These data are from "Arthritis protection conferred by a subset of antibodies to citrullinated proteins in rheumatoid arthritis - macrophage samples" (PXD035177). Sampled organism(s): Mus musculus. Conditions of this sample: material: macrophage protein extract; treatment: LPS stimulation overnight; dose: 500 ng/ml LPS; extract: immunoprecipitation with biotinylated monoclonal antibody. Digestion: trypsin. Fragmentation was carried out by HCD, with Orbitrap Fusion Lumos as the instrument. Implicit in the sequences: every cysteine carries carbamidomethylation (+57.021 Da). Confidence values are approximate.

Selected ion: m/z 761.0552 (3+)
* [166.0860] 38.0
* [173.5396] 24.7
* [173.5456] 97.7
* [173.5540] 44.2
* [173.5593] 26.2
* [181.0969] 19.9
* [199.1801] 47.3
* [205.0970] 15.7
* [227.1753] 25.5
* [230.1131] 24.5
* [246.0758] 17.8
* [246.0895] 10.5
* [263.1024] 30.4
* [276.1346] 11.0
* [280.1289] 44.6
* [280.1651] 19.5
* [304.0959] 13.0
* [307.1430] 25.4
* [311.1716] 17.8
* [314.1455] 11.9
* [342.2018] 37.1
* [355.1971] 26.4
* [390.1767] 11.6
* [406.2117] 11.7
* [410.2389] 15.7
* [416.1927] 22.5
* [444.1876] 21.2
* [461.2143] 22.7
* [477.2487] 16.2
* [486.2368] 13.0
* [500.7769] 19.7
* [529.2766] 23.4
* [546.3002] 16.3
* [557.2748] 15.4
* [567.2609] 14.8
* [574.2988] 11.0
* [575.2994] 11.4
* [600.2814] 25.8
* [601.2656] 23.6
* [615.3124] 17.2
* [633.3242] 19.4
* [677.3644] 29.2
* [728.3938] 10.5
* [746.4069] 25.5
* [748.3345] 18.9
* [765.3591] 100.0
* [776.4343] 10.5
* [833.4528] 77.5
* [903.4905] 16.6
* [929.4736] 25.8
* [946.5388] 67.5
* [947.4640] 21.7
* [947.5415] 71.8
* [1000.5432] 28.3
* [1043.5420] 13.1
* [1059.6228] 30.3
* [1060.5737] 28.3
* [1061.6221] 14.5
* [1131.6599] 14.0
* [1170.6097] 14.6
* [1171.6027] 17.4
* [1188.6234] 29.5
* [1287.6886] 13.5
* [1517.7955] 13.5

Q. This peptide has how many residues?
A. Peptide length = 21 residues.

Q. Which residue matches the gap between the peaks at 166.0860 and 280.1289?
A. Between the peaks lies a gap of 114.0429, matching asparagine (N), for which the residue mass is 114.0429.

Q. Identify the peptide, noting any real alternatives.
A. LLDFGSLSNLQVTQPTVGMNF
Conf.: very high, 99%

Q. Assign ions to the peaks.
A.
765.3591: y_7
199.1801: a_2
280.1289: y_2
166.0860: y_1
342.2018: b_3
263.1024: y_2-NH3
1188.6234: b_11
1060.5737: b_10
355.1971: internal-PTVG
600.2814: internal-PTVGMN
929.4736: b_9-H2O
746.4069: b_7
227.1753: b_2
230.1131: internal-TQ
633.3242: b_6
748.3345: y_7-NH3
1171.6027: b_11-NH3
615.3124: b_6-H2O
205.0970: internal-FG
567.2609: y_5
1170.6097: b_11-H2O
1287.6886: b_12
1043.5420: b_10-NH3
486.2368: internal-PTVGM
246.0895: internal-MN
728.3938: b_7-H2O

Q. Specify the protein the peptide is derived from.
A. Small ribosomal subunit protein eS17 (Rps17, P63276), residues 108 to 128.

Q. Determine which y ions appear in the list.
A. y1, y2, y5 and y7.

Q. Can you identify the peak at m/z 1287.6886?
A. Peak m/z 1287.6886 -> b_12: the first 12 residues (LLDFGSLSNLQV), charge 1+.

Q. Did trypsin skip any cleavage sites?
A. None present.